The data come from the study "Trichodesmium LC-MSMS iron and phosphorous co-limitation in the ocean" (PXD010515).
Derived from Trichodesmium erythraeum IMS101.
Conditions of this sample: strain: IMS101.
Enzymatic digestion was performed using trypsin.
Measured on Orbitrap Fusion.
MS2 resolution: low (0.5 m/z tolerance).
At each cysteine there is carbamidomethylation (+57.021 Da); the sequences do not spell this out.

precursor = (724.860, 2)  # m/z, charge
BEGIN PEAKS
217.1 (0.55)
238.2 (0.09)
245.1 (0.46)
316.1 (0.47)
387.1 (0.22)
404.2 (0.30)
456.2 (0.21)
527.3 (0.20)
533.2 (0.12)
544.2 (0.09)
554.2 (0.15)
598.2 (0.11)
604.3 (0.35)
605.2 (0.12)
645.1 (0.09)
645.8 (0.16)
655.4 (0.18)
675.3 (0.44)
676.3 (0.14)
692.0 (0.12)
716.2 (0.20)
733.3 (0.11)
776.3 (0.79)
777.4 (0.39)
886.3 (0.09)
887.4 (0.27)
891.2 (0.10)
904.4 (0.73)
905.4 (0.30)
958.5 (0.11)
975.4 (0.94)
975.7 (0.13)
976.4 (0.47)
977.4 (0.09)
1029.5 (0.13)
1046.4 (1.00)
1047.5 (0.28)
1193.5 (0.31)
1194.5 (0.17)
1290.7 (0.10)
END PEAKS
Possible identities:
1. GTPFAAQTAAESAAR: secure, 99%
Theoretical neutral mass: 1447.7056 Da
Bonds covered: 10 of 14
Source protein: Small ribosomal subunit protein uS11 (rpsK, Q110D0)
Protein positions: 60-74
Precursor neutral mass: 1447.705 Da
Peak assignments: y(11)+ = 1046.4, y(10)+ = 975.4, y(8)+ = 776.3, y(9)+ = 904.4, y(7)+ = 675.3, y(8)+ isotope = 777.4, y(6)+ = 604.3, y(12)+ = 1193.5, y(9)+ isotope = 905.4, y(4)+ = 404.2, y(11)+ isotope = 1047.5, y(9)-NH3+ = 887.4, y(4)-NH3+ = 387.1, b(5)-H2O+ = 456.2, b(6)-H2O+ = 527.3, y(12)+ isotope = 1194.5, y(13)++ = 645.8, y(7)+ isotope = 676.3, y(11)-NH3+ = 1029.5, y(5)+ = 533.2, y(6)+ isotope = 605.2, y(10)-NH3+ = 958.5, y(13)+ = 1290.7, y(9)-H2O+ = 886.3, b(3)-H2O+ = 238.2